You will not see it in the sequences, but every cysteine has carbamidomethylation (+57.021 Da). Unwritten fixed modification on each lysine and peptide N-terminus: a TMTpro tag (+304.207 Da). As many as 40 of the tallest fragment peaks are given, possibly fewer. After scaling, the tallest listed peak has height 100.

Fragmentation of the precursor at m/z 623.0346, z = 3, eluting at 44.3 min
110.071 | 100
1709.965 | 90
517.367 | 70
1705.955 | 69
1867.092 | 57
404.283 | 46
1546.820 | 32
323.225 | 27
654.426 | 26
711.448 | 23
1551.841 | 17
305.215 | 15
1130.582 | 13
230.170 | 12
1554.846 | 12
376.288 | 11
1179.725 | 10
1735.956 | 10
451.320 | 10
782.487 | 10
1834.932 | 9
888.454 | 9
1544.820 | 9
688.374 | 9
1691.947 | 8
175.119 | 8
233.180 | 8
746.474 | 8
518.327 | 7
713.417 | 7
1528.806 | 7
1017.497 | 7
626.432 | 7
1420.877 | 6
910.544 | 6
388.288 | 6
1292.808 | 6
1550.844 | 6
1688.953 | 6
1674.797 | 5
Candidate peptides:
1. KLEAELQSNAR | 0.90
Formula: C68[13C]14H141N19[15N]4O25
Error: -0.0 ppm
Explained intensity: 18%
Source protein: N-myc (and STAT) interactor (Nmi, A0ABK0L347)
Location: 44-54
Taxon: Rattus norvegicus
Observed mass: 1866.082 Da
Order not shown by the fragments: A4-E5, S8-A10
Peak labels:
y1: 175.119
y6: 688.374
y8: 888.454
y9: 1017.497
y10: 1130.582
b5: 1179.725
b6: 1292.808
b7: 1420.877
precursor: 1867.092
tag ion: 305.215

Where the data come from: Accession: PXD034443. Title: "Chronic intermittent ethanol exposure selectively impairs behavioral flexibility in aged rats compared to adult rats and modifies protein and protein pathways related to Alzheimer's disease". Organism of origin: Rattus norvegicus. Proteins were cut into peptides with trypsin. The spectra were recorded on Q Exactive HF.